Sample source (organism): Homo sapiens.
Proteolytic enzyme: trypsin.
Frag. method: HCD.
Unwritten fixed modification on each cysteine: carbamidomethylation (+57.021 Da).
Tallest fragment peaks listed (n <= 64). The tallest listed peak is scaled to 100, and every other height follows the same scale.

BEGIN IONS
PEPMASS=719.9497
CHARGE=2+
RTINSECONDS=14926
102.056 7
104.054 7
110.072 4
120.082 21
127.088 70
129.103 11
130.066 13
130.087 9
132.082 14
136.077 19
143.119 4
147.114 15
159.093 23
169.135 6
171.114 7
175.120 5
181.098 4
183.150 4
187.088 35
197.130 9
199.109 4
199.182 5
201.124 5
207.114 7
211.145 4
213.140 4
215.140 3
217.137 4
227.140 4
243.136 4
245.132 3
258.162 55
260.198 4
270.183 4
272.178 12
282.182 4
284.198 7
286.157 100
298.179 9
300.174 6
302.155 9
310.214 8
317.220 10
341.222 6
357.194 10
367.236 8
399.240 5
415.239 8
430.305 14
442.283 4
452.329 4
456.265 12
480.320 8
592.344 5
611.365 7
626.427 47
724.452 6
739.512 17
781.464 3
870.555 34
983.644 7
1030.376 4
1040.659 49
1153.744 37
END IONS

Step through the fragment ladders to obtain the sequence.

Precursor m/z 719.9497 at 2+ works out to 1437.885 Da neutral mass.

Starting from water plus a proton (19.018), the y series reads from the C-terminus:
y1 147.114: +128.096 = K
y2 260.198: +113.084 = L/I
y3 317.220: +57.022 = G
y4 430.305: +113.085 = L/I
y6 626.427: +196.122 = a gap that may be P + V (this step gives no order)
y7 739.512: +113.085 = L/I
y8 870.555: +131.043 = M
y9 983.644: +113.089 = L/I
y10 1040.659: +57.015 = G
y11 1153.744: +113.085 = L/I
From the final y ion to the whole peptide (MH+): 285.15 = a gap that may be E + R, or V + W (this step gives no order)

b ladder (N-terminus first), start = proton (1.007):
b2 286.157: +285.150 = a gap that may be E + R, or V + W (this step gives no order)
b3 399.240: +113.083 = L/I
b4 456.265: +57.025 = G

Result: [285.150]LGLML[196.122]LGLK, incomplete where a mass is shown. I and L are not distinguished.

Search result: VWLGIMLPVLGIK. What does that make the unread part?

285.150 Da is VW, whose residues add up to 285.148.
196.122 Da is PV, whose residues add up to 196.121.
Calculated mass 1437.878 Da; observed 1437.885 Da.

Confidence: almost certain
Peak assignments: immonium M (104.054), y1-H2O (129.103), y1-NH3 (130.087), int(LG-CO) (143.119), y1 (147.114), immonium W (159.093), int(PV-CO) (169.135), int(LG) (171.114), int(LP-CO) (183.150), int(PV) (197.130), int(LP) (211.145), int(IM-CO) (217.137), int(IM) (245.132), a2 (258.162), y2 (260.198), int(VLG) (270.183), int(WL-CO) (272.178), int(LGI) (284.198), b2 (286.157), int(WL) (300.174), int(GIM) (302.155), int(LPV) (310.214), y3 (317.220), int(WLG) (357.194), int(PVLG) (367.236), b3 (399.240), int(LGIM) (415.239), y4 (430.305), b4 (456.265), int(PVLGI) (480.320), y6 (626.427), y7 (739.512), y8 (870.555), y9 (983.644), y10 (1040.659), y11 (1153.744)